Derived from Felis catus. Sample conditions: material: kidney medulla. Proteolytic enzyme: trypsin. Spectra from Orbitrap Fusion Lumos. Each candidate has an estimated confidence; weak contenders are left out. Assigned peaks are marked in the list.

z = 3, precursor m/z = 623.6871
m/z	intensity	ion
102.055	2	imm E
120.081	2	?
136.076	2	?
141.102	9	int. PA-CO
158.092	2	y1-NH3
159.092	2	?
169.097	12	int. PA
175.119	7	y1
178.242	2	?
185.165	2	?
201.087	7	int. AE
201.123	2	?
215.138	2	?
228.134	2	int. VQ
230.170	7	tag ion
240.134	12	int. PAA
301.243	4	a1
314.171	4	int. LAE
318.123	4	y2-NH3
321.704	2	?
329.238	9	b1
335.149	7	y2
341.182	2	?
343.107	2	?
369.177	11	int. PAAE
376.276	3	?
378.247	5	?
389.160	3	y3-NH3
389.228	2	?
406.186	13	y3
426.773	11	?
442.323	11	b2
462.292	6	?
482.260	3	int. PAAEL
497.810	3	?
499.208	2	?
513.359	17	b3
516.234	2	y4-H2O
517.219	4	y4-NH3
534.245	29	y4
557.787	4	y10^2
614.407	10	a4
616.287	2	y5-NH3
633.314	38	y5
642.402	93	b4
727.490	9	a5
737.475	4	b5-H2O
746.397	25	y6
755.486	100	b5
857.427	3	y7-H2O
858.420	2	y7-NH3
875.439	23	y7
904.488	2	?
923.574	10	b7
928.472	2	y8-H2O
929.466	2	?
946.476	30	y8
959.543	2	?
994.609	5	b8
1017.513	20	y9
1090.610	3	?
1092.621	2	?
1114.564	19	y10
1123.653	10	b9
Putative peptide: [TMT6plex]-VLAELPAAELVQAC[Carbamidomethyl]R
ID confidence: secure, 99%
PTMs: a TMT 6/10/11-plex tag on the N-terminus and carbamidomethylation on C14
Chemical formula: C79[13C]4H142N21[15N]O24S
Mass error: +0.1 ppm
Explained intensity: 91%
Bond coverage: 14 of 14
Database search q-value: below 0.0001
Residues the ladder does not order: none